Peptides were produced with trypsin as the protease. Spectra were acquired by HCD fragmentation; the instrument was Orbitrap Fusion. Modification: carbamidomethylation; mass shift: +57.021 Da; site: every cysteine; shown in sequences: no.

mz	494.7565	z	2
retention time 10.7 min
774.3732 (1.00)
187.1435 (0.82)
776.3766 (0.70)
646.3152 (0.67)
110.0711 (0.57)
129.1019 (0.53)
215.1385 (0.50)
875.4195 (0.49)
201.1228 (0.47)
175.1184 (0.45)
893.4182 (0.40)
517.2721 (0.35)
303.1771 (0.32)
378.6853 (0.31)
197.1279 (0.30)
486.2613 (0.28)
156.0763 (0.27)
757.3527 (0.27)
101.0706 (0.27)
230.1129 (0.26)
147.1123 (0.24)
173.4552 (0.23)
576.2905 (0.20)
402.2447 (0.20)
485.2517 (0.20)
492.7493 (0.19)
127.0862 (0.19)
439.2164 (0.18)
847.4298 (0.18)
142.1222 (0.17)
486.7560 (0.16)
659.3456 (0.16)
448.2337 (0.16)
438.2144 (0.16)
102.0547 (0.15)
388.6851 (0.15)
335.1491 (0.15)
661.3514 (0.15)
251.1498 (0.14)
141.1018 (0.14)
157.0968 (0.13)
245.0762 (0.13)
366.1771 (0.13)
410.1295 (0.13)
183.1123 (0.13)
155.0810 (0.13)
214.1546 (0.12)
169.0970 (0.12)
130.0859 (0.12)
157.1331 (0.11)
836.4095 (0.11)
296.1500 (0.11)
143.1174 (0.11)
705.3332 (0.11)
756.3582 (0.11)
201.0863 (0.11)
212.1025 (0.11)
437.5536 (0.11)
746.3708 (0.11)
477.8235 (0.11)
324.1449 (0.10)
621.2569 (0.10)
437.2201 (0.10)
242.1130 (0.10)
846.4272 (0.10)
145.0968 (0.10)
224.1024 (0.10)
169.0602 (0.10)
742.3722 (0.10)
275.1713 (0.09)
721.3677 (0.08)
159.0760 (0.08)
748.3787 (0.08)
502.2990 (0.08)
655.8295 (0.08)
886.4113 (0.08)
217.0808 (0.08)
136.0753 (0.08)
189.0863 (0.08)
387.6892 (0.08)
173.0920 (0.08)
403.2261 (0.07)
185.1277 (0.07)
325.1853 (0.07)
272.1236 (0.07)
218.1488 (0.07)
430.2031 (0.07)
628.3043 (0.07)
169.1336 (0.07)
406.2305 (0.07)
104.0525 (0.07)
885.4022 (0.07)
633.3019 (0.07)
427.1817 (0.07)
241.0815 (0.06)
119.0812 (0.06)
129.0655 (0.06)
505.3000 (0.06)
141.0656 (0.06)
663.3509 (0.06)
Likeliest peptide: ITQEDVQR
Match probability: 99%
Alternative assignments: -
PTMs: none | Molecular formula: C40H69N13O16 | Backbone bonds with an ion: 7 of 7 | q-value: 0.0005 | Measured neutral mass: 987.498 Da
Fragment matches:
- y6, 774.3732
- a2, 187.1435
- y5, 646.3152
- b2, 215.1385
- y7, 875.4195
- y1, 175.1184
- y4, 517.2721
- y2, 303.1771
- y6-H2O 2+, 378.6853
- b2-H2O, 197.1279
- y6-NH3, 757.3527
- imm Q, 101.0706
- y3, 402.2447
- y7 2+, 438.2144
- imm E, 102.0547
- y6-H2O, 756.3582
- y6 2+, 387.6892
- b3-H2O, 325.1853
- y5-H2O, 628.3043